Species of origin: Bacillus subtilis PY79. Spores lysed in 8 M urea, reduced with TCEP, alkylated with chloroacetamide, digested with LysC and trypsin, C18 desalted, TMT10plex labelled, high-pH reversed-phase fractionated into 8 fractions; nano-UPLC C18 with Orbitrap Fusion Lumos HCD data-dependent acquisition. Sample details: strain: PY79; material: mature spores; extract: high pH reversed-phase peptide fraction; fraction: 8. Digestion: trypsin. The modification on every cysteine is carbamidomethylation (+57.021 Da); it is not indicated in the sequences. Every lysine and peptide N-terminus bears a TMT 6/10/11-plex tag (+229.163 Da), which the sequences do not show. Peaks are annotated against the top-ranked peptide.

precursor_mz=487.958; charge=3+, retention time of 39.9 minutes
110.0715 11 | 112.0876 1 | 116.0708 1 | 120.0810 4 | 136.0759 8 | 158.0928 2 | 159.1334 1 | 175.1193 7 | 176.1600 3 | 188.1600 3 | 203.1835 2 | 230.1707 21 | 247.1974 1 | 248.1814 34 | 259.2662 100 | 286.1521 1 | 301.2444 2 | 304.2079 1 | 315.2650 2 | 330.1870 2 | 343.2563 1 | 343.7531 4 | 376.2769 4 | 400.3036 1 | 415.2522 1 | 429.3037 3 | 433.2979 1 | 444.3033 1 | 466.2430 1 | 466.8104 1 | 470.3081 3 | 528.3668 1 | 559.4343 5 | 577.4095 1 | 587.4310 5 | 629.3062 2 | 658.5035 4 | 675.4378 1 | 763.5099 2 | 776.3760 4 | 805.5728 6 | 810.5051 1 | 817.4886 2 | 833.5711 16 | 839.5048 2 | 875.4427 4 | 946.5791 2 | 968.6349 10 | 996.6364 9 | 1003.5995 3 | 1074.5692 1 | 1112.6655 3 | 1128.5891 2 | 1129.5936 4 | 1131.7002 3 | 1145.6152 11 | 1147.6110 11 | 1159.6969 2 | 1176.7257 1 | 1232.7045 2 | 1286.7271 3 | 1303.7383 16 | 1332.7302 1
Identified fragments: 175.1193 (y1) | 466.2430 (y3) | 629.3062 (y4) | 776.3760 (y5) | 875.4427 (y6) | 587.4310 (b1) | 343.7531 (b2 2+) | 833.5711 (b3) | 996.6364 (b4) | 1159.6969 (b5) | 158.0928 (y1-NH3) | 286.1521 (y2-NH3) | 559.4343 (a1) | 658.5035 (a2) | 805.5728 (a3) | 968.6349 (a4) | 1131.7002 (a5) | 112.0876 (R-NH3 immonium) | 120.0810 (F immonium) | 136.0759 (Y immonium) | 230.1707 (cleaved tag)
Peptide candidates:
* KVFYYQR (99%)
Modified residues: only the fixed ones; Theoretical neutral mass: 1460.8546 Da; Bonds covered: 6 of 6; Protein match: AB hydrolase superfamily protein YvaM (yvaM, O32234); Organism: Bacillus subtilis; Order not shown by the fragments: none